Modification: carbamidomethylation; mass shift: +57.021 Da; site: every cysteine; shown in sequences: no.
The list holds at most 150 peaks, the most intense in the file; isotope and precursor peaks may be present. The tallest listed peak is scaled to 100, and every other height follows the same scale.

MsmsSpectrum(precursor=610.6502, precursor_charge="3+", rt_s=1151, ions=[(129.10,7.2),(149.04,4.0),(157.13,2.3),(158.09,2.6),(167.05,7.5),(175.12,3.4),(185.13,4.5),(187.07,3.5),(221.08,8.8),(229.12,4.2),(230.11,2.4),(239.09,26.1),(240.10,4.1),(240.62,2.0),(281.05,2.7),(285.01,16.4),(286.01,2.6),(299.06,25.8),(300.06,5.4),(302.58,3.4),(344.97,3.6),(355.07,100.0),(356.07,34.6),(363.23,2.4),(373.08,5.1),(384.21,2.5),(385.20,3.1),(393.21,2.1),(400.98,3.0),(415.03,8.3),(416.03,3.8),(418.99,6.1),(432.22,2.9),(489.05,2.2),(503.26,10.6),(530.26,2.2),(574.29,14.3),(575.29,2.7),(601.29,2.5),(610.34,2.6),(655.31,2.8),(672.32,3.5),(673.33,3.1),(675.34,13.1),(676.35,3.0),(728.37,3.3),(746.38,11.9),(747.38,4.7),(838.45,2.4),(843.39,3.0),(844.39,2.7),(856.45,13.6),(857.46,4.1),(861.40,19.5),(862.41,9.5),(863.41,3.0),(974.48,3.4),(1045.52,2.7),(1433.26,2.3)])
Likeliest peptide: LAKEGQSAAIDATAAQER (prob. 99%)
Modified residues: none
Elemental formula: C75H128N24O29
Calculated mass: 1828.9279 Da
Explained intensity: 31%
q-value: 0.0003
From protein: Nephrocystin 3-like N-terminal domain-containing protein (ASPBRDRAFT_162737, A0A1L9U5M6)
Neutral mass: 1828.929 Da
Stretches of unproven order: L1-A2, K3-A8, Q16-E17
Fragment matches:
a2: 157.13
y1-NH3: 158.09
y1: 175.12
b2: 185.13
int(SAA): 230.11
b8-H2O++: 384.21
b8++: 393.21
y3: 432.22
y4: 503.26
y5: 574.29
y6: 675.34
y7-H2O: 728.37
y7: 746.38
y7 iso1: 747.38
b9-H2O: 838.45
y8-H2O: 843.39
y8-NH3: 844.39
b9: 856.45
b9 iso1: 857.46
y8: 861.40
y8 iso1: 862.41
y8 iso2: 863.41
y9: 974.48
y10: 1045.52

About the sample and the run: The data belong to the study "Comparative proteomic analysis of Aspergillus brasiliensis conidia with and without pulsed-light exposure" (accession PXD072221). The sample comes from Aspergillus brasiliensis CBS 101740. Conditions of this sample: strain: CBS 101740; material: conidia; treatment: untreated control; dose: 0 J/cm2. The digestion used trypsin. These spectra were measured on Q Exactive HF.